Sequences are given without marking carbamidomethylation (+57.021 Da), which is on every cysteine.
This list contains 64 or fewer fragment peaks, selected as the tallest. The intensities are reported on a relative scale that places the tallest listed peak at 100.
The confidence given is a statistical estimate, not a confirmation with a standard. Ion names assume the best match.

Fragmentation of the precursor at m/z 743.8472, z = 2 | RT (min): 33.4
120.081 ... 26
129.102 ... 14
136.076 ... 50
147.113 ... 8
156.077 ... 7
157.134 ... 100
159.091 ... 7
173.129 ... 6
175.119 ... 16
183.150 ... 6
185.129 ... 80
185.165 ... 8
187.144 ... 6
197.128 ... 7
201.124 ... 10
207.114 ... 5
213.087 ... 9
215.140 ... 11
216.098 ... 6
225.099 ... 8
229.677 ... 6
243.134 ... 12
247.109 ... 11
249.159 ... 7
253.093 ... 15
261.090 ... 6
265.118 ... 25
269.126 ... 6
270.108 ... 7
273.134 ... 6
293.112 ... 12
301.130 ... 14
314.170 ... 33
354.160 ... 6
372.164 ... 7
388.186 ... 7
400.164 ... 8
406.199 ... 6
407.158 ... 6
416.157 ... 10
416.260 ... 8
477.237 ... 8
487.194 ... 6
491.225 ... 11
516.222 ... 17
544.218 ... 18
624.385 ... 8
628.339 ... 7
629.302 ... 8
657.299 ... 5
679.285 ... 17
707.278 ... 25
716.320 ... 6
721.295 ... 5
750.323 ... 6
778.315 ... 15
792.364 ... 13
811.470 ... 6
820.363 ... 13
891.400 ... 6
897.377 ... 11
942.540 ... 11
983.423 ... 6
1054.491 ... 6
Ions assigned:
120.081 → immonium F
136.076 → immonium Y
157.134 → a2
185.129 → b2
314.170 → b3
354.160 → y3
372.164 → int(HYA)
388.186 → int(LEY-H2O)
400.164 → int(FDH)
406.199 → int(LEY)
407.158 → int(GSFD)
416.157 → int(DHY)
477.237 → b4
487.194 → int(SFDH)
491.225 → y4
897.377 → y8
Potential peptides:
1. ALEYLGSFDHYAT | very strong, 99%
Calculated mass: 1485.6776 Da | Error: +1.5 ppm | Matched intensity: 44% | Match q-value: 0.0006 | Precursor neutral mass: 1485.680 Da | Peptide ends: one end was not made by the enzyme

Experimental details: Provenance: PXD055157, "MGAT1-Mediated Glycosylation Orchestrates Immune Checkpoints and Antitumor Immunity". The sample analysed here came from Homo sapiens. Recorded for this sample: strain: MDA-MB-468; material: cell lysate; extract: anti-Flag immunopurification, on-bead digest. Protein digestion was performed with trypsin. Setup: Q Exactive Plus, HCD.